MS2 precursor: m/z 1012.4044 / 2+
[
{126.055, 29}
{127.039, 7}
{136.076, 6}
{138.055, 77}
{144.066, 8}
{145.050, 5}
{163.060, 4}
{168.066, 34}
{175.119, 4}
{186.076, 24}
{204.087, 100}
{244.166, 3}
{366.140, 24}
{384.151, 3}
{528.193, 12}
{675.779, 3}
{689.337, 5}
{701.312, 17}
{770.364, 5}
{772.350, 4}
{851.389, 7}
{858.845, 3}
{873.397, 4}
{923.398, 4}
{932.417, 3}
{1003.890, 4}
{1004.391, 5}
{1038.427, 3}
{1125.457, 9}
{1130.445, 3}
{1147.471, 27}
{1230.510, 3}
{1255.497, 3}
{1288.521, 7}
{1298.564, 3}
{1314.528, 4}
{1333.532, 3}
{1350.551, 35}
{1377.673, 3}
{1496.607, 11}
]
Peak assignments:
ion	m/z
y1 +R	175.119
y7	923.398
y8 +D	1038.427
y9 +S	1125.457
y10 +Y	1288.521
precursor-NH3++	1003.890
imm. Y	136.076
precursor-NH3++ isotope	1004.391
Assignment: TDYNNQYSDYNNQNDR
Certainty: 90%
Mods: none | Calculated mass: 2022.7940 Da | Error: +0.1 ppm | Intensity explained: 8% | Bond coverage: 5 of 15 | Protein match: Peptidase S1 domain-containing protein (A0A8R2LZE2) | Protein positions: 555-570 | Organism: Bombyx mori

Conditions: The sample was obtained from Bombyx mori. Sample details: extract: HILIC glycopeptide enrichment, trypsin in-solution digest. Proteins were proteolysed with trypsin. Peptides were fragmented with HCD and the spectra were recorded on Q Exactive HF.